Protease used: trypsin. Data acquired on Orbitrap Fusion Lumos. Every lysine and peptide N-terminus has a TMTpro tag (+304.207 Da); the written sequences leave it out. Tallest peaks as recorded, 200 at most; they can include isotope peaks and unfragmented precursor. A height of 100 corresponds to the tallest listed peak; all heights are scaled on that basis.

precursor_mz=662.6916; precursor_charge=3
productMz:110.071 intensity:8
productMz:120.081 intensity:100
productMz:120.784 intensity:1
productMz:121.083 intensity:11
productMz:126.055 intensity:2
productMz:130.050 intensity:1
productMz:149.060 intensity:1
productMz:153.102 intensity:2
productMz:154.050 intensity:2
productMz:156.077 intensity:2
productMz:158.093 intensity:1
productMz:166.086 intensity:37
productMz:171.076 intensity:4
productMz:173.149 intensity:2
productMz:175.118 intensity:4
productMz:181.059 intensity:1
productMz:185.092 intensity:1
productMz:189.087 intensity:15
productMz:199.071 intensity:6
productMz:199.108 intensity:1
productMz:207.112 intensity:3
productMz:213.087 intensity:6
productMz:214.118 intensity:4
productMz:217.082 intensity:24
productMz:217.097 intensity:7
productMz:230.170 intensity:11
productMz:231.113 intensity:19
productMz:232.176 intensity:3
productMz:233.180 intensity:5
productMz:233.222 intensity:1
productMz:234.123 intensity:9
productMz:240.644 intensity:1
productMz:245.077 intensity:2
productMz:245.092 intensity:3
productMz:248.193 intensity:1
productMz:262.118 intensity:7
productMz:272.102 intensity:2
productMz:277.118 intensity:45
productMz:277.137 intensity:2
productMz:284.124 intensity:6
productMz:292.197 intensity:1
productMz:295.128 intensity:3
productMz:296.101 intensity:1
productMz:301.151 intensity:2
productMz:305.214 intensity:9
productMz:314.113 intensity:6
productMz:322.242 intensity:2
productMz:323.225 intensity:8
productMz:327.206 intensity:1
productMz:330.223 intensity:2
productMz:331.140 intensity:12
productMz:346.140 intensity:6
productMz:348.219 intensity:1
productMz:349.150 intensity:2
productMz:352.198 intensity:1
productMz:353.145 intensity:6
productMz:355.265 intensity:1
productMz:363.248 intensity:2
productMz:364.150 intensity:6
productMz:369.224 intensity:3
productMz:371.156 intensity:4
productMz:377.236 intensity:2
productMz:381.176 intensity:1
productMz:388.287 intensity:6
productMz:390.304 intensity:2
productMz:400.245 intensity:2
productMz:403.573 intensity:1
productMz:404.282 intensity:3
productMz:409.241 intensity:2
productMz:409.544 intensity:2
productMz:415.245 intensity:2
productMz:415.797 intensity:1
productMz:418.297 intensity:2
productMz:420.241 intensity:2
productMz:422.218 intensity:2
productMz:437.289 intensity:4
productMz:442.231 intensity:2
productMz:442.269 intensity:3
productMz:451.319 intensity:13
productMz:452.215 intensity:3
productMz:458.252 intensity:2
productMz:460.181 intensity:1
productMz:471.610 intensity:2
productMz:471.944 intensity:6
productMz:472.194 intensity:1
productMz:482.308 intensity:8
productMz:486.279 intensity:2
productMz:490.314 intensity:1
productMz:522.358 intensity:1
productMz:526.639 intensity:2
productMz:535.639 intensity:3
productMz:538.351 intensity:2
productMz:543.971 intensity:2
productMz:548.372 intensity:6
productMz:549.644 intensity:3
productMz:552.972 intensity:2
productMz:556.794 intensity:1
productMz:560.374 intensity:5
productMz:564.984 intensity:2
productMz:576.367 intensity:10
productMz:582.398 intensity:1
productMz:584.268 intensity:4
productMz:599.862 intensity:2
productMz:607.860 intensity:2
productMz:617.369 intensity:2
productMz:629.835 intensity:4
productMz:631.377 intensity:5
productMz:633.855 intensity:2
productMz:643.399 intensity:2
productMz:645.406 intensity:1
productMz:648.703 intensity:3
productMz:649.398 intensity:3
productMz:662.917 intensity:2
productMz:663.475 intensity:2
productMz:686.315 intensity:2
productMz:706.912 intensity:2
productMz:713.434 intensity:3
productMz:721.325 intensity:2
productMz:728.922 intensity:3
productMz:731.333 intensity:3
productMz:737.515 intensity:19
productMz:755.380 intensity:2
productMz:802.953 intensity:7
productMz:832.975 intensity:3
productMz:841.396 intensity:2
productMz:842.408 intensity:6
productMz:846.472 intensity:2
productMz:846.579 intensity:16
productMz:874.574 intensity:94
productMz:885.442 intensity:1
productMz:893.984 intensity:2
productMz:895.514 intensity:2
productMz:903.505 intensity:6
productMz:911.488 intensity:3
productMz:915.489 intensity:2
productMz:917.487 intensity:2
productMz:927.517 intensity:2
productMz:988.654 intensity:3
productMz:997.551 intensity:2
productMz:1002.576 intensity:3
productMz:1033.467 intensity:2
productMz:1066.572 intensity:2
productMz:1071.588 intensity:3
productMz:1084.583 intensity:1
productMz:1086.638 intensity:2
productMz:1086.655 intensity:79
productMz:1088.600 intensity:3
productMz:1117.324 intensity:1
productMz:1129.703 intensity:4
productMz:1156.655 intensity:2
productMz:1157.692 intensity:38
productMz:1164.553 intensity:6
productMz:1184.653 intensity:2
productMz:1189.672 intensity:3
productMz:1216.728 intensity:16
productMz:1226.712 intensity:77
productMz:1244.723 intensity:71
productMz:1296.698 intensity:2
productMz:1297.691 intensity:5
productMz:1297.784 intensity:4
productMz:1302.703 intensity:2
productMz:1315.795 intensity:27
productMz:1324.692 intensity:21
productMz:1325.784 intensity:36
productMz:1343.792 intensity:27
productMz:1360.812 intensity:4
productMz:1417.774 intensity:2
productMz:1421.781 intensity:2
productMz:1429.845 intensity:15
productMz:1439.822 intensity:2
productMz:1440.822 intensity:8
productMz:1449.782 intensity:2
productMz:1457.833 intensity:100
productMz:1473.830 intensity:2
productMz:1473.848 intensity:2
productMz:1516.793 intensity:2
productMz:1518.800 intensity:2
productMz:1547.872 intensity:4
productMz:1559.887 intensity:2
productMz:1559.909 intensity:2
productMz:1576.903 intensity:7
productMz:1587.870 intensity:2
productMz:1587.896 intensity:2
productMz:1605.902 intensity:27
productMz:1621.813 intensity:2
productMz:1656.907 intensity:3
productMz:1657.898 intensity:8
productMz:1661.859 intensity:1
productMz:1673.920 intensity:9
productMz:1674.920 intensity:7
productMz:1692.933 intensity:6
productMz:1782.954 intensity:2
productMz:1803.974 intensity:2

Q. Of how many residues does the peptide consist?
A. It has 12 residues.

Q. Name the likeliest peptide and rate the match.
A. KHPDASVNFSEF (99%)

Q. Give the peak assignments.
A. immonium H (110.071), immonium F (120.081), immonium F 13C (121.083), y(1) (166.086), int PD-CO (185.092), int SE-CO (189.087), int SE-H2O (199.071), int PD (213.087), int VN (214.118), int SE (217.082), int NF-CO (234.123), int NF (262.118), y(2)-H2O (277.118), int PDA (284.124), y(2) (295.128), int SVN (301.151), cleaved tag (305.214), int NFS-H2O (331.140), int NFS (349.150), y(3)-H2O (364.150), int PDAS (371.156), int PDASVN (584.268), b(1) (737.515), b(9)^2 (802.953), b(10)^2 (846.472), a(2) (846.579), b(2) (874.574), b(4) (1086.655), a(5) (1129.703), b(5) (1157.692), a(6) (1216.728), b(6)-H2O (1226.712), b(6) (1244.723), a(7) (1315.795), b(7)-H2O (1325.784), b(7) (1343.792), a(8) (1429.845), b(8)-H2O (1439.822), b(8) (1457.833), b(9)-NH3 (1587.870), b(10)-H2O (1673.920), b(10)-H2O 13C (1674.920)